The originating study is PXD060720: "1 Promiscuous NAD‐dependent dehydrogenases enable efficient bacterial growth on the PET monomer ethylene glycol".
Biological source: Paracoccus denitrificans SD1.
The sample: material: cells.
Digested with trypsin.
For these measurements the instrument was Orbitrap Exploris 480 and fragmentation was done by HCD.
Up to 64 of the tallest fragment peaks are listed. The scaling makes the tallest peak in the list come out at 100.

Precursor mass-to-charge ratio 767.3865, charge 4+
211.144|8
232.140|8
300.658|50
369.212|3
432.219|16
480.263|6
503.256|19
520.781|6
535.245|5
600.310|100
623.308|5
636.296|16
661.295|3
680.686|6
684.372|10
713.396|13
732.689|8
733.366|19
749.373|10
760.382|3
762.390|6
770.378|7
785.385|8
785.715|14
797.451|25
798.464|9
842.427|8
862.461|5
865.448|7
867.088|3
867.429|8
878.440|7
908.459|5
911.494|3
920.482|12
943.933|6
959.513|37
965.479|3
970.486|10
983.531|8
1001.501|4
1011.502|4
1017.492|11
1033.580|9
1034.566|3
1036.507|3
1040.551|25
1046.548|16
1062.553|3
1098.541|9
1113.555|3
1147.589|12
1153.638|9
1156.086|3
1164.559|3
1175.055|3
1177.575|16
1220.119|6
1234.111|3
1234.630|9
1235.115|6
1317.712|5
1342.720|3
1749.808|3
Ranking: {"ASPLVHLSDIPMLHWHGEGFELPAGAER": 0.90}
Formula: C139H208N38O39S
Calculated mass: 3065.5182 Da
Error: -0.4 ppm
Explained intensity: 44%
Bond coverage: 10 of 27
Source protein: Glutamine amidotransferase class-I (Pden_1435, A1B1Z2)
Organism: Paracoccus denitrificans
Precursor neutral mass: 3065.517 Da
Fragment matches:
211.144|8 "int(PL)"
232.140|8 "n/a"
300.658|50 "y_6^2"
369.212|3 "b_4"
432.219|16 "y_4"
480.263|6 "n/a"
503.256|19 "y_5"
520.781|6 "n/a"
535.245|5 "n/a"
600.310|100 "y_6"
623.308|5 "n/a"
636.296|16 "n/a"
661.295|3 "n/a"
680.686|6 "n/a"
684.372|10 "n/a"
713.396|13 "y_7"
732.689|8 "n/a"
733.366|19 "n/a"
749.373|10 "n/a"
760.382|3 "n/a"
762.390|6 "n/a"
770.378|7 "n/a"
785.385|8 "b_21^3"
785.715|14 "b_21^3 iso1"
797.451|25 "n/a"
798.464|9 "n/a"
842.427|8 "y_8"
862.461|5 "n/a"
865.448|7 "n/a"
867.088|3 "y_23^3"
867.429|8 "y_23^3 iso1"
878.440|7 "n/a"
908.459|5 "n/a"
911.494|3 "n/a"
920.482|12 "b_9"
943.933|6 "n/a"
959.513|37 "n/a"
965.479|3 "n/a"
970.486|10 "n/a"
983.531|8 "n/a"
1001.501|4 "n/a"
1011.502|4 "n/a"
1017.492|11 "y_18^2"
1033.580|9 "n/a"
1034.566|3 "n/a"
1036.507|3 "n/a"
1040.551|25 "n/a"
1046.548|16 "n/a"
1062.553|3 "n/a"
1098.541|9 "n/a"
1113.555|3 "n/a"
1147.589|12 "n/a"
1153.638|9 "n/a"
1156.086|3 "n/a"
1164.559|3 "n/a"
1175.055|3 "y_21^2"
1177.575|16 "b_21^2"
1220.119|6 "n/a"
1234.111|3 "b_22^2"
1234.630|9 "n/a"
1235.115|6 "n/a"
1317.712|5 "n/a"
1342.720|3 "n/a"
1749.808|3 "n/a"
Another precursor seems to contribute: RVLDAEIWGLTSPLLTTSDGR (3+, m/z 767.41): 232.140 = y_2 | 535.245 = y_5 | 636.296 = y_6 | 749.373 = y_7 | 797.451 = b_7 | 862.461 = y_8 | 959.513 = y_9 | 983.531 = b_8 | 1040.551 = b_9 | 1046.548 = y_10 | 1147.589 = y_11 | 1153.638 = b_10